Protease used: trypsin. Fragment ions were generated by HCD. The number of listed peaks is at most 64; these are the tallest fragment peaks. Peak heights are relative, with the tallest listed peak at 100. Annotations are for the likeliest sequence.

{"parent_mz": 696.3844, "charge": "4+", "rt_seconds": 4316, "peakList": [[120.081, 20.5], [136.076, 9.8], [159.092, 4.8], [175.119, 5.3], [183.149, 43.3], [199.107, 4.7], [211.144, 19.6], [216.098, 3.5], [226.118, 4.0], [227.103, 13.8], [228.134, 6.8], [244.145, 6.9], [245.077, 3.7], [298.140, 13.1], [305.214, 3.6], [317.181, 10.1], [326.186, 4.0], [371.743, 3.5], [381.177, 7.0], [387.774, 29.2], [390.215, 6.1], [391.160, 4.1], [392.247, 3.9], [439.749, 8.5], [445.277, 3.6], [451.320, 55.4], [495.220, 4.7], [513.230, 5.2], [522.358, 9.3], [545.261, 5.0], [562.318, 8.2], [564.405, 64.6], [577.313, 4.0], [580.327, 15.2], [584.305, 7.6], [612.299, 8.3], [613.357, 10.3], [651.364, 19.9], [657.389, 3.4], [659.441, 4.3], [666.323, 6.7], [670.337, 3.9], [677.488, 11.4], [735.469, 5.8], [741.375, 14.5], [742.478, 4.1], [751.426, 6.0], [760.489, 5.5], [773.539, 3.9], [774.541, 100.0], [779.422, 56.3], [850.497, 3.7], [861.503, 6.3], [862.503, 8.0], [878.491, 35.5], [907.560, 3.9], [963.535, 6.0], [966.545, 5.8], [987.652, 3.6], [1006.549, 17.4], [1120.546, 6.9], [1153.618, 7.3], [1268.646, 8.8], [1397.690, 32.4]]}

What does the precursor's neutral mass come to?
Mass (neutral) 2781.508 Da, computed as (m/z − 1.00728) × 4.

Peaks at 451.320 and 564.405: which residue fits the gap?
The gap amounts to 113.085; the matching residue is leucine or isoleucine (L/I) at residue mass 113.084.

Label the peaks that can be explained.
451.320	y1
564.405	y2
677.488	y3
774.541	y4
387.774	y4(2+)
987.652	y7
392.247	b1
580.327	b3
651.364	b4
779.422	b5
878.491	b6
1006.549	b7
1153.618	b8
1268.646	b9
1397.690	b10
562.318	b3-H2O
751.426	a5
850.497	a6
183.149	int. PI-CO
199.107	int. EP-CO
211.144	int. PI
216.098	int. TGG
227.103	int. EP
228.134	int. QV
245.077	int. DE
298.140	int. PEA
391.160	int. QFD
513.230	int. PEATGG
120.081	imm(F)
305.214	tag ion

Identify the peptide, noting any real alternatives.
[TMTpro]-SSTAQVQFDEPEATGGVPILK[TMTpro] (confidence 99%)

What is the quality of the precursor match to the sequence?
Against the calculated m/z of 696.3834, the error is +1.4 ppm.

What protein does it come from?
Neural cell adhesion molecule 1 (Ncam1, P13595), residues 513 to 533.

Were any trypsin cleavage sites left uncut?
It has none.

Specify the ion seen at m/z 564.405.
That's y2 at m/z 564.405, in other words the last 2 residues (LK), charge 1+.